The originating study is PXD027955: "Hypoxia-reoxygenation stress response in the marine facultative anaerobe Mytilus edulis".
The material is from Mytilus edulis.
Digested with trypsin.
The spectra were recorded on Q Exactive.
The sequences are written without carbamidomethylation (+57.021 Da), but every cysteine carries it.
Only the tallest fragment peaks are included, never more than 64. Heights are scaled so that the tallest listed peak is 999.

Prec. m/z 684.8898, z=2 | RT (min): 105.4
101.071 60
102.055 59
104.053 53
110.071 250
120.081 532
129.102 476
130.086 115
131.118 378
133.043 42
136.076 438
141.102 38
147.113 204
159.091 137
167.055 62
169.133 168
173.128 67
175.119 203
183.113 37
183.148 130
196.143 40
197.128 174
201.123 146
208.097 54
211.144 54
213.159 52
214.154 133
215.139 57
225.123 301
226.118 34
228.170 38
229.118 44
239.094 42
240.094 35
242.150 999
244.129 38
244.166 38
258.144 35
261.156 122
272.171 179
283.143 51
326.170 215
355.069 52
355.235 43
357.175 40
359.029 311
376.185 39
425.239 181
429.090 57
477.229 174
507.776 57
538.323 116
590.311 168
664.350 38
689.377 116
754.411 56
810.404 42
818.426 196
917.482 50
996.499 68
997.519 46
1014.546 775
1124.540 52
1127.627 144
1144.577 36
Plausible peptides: {"LQLPVEVLTDNK": 0.99}
Calculated monoisotopic mass: 1367.7660 Da | Error: -0.7 ppm | Matched intensity: 62% | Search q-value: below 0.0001 | Species: Mytilus edulis | Neutral mass: 1367.765 Da | Residues whose order the peaks leave open: L1-Q2
Assigned peaks:
101.071 60 immonium Q
102.055 59 immonium E
104.053 53 ?
110.071 250 ?
120.081 532 ?
129.102 476 y1-H2O
130.086 115 y1-NH3
131.118 378 ?
133.043 42 ?
136.076 438 ?
141.102 38 ?
147.113 204 y1
159.091 137 ?
167.055 62 ?
169.133 168 PV-CO internal
173.128 67 ?
175.119 203 ?
183.113 37 ?
183.148 130 LP-CO internal
196.143 40 ?
197.128 174 PV internal
201.123 146 VE-CO internal
208.097 54 ?
211.144 54 LP internal
213.159 52 VL internal
214.154 133 a2
215.139 57 LT internal
225.123 301 b2-NH3
226.118 34 ?
228.170 38 ?
229.118 44 VE internal
239.094 42 ?
240.094 35 ?
242.150 999 b2
244.129 38 y2-NH3
244.166 38 ?
258.144 35 ?
261.156 122 y2
272.171 179 ?
283.143 51 ?
326.170 215 PVE internal
355.069 52 ?
355.235 43 b3
357.175 40 ?
359.029 311 ?
376.185 39 y3
425.239 181 PVEV internal
429.090 57 ?
477.229 174 y4
507.776 57 y9++
538.323 116 PVEVL internal
590.311 168 y5
664.350 38 ?
689.377 116 y6
754.411 56 ?
810.404 42 ?
818.426 196 y7
917.482 50 y8
996.499 68 ?
997.519 46 y9-NH3
1014.546 775 y9
1124.540 52 ?
1127.627 144 y10
1144.577 36 ?